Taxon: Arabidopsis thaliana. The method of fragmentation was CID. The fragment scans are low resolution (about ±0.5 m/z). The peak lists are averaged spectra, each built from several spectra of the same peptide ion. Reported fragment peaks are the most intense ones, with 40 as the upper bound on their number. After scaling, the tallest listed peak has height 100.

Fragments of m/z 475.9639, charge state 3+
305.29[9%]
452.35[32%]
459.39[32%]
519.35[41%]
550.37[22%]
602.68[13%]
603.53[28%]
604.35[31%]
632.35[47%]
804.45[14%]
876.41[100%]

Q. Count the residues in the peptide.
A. Number of residues: 7.

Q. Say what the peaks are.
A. 550.37: y(2) +VK(itraq8); 519.35: b(2) +(itraq8)-TL; 632.35: b(3) +L; 876.41: b(5) +ED; 604.35: a(3)

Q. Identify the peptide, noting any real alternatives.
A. (itraq8)-TLLEDVK(itraq8) (confidence 95%)